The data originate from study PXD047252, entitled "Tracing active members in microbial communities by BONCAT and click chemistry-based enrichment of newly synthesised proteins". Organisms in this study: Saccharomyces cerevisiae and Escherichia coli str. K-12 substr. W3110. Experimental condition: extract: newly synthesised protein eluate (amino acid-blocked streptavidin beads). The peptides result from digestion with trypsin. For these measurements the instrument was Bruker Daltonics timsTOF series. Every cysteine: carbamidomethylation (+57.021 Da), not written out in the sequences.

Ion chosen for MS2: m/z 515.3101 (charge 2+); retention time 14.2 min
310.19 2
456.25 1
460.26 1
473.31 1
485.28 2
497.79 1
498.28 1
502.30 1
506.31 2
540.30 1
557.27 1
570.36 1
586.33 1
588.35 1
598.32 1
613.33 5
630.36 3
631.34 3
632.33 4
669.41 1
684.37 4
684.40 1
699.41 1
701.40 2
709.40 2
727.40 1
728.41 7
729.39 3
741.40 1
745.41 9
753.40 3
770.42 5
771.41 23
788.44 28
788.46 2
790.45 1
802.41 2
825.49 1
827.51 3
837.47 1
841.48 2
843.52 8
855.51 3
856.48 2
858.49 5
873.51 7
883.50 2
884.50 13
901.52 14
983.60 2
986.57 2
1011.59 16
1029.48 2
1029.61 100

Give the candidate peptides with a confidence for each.
KISAGIRER
Certainty: 99%

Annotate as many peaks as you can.
460.26 y3, 506.31 prec-H2O^2, 570.36 b6, 613.33 y5-NH3, 630.36 y5, 684.37 y6-NH3, 701.40 y6, 770.42 y7-H2O, 771.41 y7-NH3, 788.44 y7, 827.51 a8, 855.51 b8, 883.50 y8-H2O, 884.50 y8-NH3, 901.52 y8, 1029.61 prec

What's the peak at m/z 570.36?
The signal at m/z 570.36 is annotated b6: the first 6 residues (KISAGI), charge 1+.

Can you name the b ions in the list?
b6 and b8.